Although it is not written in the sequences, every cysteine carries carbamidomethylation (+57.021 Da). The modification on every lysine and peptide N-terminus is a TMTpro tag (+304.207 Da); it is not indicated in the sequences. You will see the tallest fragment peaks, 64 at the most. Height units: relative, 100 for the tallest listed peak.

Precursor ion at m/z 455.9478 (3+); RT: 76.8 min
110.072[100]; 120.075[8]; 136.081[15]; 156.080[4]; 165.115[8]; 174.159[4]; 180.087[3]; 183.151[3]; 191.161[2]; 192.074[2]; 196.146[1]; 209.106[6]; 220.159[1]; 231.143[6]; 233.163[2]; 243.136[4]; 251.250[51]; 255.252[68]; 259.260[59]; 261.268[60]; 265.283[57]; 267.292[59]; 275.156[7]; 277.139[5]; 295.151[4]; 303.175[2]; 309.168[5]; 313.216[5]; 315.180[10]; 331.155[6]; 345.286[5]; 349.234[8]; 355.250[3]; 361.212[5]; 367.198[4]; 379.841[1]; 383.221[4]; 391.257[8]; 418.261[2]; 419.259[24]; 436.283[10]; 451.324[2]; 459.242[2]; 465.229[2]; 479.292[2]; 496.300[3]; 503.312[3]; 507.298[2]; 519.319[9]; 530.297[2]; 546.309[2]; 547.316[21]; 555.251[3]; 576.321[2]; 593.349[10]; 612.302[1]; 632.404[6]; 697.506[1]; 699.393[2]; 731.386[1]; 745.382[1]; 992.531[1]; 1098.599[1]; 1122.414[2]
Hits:
1. NQLLPLAHR [0.95]
PTMs: only the fixed ones; Molecular formula: C55[13C]7H105N17[15N]2O15; Species: Cricetulus griseus; Residues whose order the peaks leave open: A7-R9
Annotation: imm(H) at 110.072, y2-NH3 at 295.151, y3 at 383.221, a1 at 391.257, b1 at 419.259, y4 at 496.300, a2 at 519.319, b2-NH3 at 530.297, b2 at 547.316, y5-NH3 at 576.321, y5 at 593.349, a3 at 632.404

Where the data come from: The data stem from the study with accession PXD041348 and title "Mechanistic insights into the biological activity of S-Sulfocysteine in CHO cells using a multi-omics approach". Derived from Cricetulus griseus. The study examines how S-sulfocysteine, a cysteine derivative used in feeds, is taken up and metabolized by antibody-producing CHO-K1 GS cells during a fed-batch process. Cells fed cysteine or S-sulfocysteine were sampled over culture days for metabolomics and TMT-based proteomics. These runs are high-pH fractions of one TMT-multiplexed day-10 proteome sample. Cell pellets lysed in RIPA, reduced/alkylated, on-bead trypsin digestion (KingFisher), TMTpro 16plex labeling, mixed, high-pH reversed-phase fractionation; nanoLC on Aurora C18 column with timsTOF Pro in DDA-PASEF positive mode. Sample conditions: run type: fraction series; strain: CHO-K1 GS; material: cells; extract: tryptic peptides, high pH reversed-phase fraction; fraction: fraction 4. The proteins underwent trypsin digestion. Source instrument: timsTOF Pro.